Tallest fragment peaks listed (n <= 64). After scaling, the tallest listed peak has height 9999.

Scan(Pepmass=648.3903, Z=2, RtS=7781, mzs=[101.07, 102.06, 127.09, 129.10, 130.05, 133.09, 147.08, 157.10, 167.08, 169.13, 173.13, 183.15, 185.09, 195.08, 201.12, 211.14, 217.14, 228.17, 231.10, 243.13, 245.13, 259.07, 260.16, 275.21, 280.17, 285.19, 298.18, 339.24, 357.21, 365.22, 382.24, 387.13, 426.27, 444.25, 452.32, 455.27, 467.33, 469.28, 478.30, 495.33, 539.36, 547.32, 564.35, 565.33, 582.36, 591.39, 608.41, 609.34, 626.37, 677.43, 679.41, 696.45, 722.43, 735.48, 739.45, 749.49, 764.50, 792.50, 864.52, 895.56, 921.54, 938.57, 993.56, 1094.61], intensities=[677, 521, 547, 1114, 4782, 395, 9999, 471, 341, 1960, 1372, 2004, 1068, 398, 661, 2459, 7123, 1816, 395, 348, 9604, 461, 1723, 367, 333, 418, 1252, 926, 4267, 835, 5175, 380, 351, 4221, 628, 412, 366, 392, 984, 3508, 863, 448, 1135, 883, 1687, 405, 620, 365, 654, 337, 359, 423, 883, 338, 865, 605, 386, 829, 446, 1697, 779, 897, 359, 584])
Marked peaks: 147.08 y1 +Q | 260.16 y2 +L | 357.21 y3 +P | 444.25 y4 +S | 938.57 y8 | 245.13 b2 +IM | 455.27 b4 +IP | 739.45 b6 +LK[+43.0058] | 130.05 y1-NH3 | 243.13 y2-NH3 | 722.43 b6-NH3 | 217.14 a2 | 157.10 int. SP-CO | 167.08 int. SP-H2O | 173.13 int. IS-CO | 183.15 int. IP-CO | 185.09 int. SP | 201.12 int. IS | 211.14 int. IP | 280.17 int. ISP-H2O | 285.19 int. LK[+43.0058] | 298.18 int. ISP | 382.24 int. PLK[+43.0058] | 469.28 int. K[+43.0058]ISP | 495.33 int. IPLK[+43.0058] | 582.36 int. PLK[+43.0058]IS | 679.41 int. PLK[+43.0058]ISP | 101.07 imm. Q
Best match: IMIPLK[+43.0058]ISPLQ (confidence 90%)
Elemental formula: C60H106N14O15S; Calculated monoisotopic mass: 1294.7683 Da; Explained intensity: 73%; Backbone bonds with an ion: 8 of 10; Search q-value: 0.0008; Species: Homo sapiens; Precursor neutral mass: 1294.766 Da; Order not shown by the fragments: I1-M2, L5-K6

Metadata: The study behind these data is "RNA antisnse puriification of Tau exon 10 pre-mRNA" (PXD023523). Sample from Homo sapiens. Sample conditions: strain: SH-SY5Y; material: cells; genotype: stably expressing Tau minigene; treatment: Tau minigene pre-mRNA probe pull-down; extract: RNA antisense purification after UV crosslinking. The enzyme used for digestion was trypsin. Fragment spectra were generated by HCD and measured on Q Exactive HF.